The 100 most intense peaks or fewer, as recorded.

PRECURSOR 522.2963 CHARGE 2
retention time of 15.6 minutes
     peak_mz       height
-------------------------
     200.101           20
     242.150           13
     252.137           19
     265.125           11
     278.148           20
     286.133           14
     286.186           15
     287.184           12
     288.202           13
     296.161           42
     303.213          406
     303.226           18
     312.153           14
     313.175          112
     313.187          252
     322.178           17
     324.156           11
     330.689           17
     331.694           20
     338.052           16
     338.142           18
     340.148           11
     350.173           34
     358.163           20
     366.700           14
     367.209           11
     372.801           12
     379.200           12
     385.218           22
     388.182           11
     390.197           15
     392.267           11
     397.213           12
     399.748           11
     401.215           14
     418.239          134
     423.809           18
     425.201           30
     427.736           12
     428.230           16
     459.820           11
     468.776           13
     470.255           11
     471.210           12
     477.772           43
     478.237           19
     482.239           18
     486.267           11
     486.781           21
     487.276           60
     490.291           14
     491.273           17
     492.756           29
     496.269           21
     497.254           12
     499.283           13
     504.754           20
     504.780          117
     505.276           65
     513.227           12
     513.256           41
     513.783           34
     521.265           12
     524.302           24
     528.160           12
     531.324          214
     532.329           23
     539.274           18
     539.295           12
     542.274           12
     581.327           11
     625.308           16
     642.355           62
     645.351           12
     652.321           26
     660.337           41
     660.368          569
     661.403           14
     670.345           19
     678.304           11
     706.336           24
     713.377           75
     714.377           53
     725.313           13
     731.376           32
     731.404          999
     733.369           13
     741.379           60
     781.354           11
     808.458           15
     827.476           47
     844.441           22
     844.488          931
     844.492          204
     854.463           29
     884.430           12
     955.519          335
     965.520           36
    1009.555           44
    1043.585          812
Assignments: y2 303.213, y3 418.239, y4 531.324, y5 660.368, y5++ 330.689, y6 731.404, y7 844.488, y8++ 486.781, b2 200.101, b3 313.187, b7 741.379, y2-NH3 286.186, y3-NH3 401.215, y5-H2O 642.355, y5-NH3++ 322.178, y8-NH3 955.519, y8-H2O++ 477.772, b3-NH3 296.161, a7 713.377, prec-NH3++ 513.783, prec 1043.585, internal-QL 242.150, internal-EID-H2O 340.148, internal-EID 358.163, y4 M+1 532.329, a7 M+1 714.377
Candidates:
- AQLAEIDKR, probability 0.99
Modified residues: none
Elemental formula: C44H78N14O15
Calculated monoisotopic mass: 1042.5771 Da
Error: +0.9 ppm
Explained intensity: 74%
Bonds covered: 7 of 8
Stretches of unproven order: K8-R9

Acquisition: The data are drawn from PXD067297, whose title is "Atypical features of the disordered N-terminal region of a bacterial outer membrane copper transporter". Source organism: Caulobacter vibrioides NA1000. Protease for the digest: trypsin. The data come from timsTOF Pro.